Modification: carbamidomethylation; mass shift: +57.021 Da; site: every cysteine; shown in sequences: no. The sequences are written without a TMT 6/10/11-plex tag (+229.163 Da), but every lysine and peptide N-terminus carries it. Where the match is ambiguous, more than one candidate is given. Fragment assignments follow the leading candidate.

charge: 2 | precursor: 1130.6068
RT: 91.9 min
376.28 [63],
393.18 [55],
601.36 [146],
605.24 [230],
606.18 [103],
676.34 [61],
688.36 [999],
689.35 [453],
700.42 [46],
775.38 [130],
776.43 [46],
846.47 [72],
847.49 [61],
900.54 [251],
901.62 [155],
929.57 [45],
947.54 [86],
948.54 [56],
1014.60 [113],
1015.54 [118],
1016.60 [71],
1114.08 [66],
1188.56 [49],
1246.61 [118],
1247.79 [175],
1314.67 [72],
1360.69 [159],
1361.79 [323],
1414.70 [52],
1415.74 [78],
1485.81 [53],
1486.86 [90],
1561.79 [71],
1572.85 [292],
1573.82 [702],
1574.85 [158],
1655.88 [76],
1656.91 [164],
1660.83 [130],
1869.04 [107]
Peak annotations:
376.28 → y1
393.18 → b1
605.24 → b3
606.18 → b3 M+1
676.34 → b4
688.36 → y4
689.35 → y4 M+1
775.38 → b5
776.43 → b5 M+1
846.47 → b6
900.54 → y6
901.62 → y6 M+1
929.57 → b7-H2O
947.54 → b7
948.54 → b7 M+1
1014.60 → y7
1246.61 → b9
1360.69 → b10
1414.70 → y10
1485.81 → y11
1572.85 → b12
1655.88 → y13
Top hit: YPDAVATWLNPDPSQK
Probability: 99%
Alternative assignments: none
Precursor mass error: +2.2 ppm
Explained intensity: 58%
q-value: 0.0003
Protein match: Osteopontin (SPP1, P10451)
Protein positions: 36-51
Species: Homo sapiens
Precursor neutral mass: 2259.199 Da

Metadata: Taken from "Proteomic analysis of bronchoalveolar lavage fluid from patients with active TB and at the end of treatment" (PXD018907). The sample material stems from Homo sapiens. Sample details: material: bronchoalveolar lavage fluid supernatant; mixed groups: active TB pretreatment and end of treatment in one TMT set; extract: albumin and IgG depleted, C18 StageTip fractionated peptides; fraction: fraction 7. The proteins had been digested by trypsin. MS2 spectra: CID, acquired on Orbitrap Fusion Lumos. Expect fragment mass errors of up to 0.5 m/z.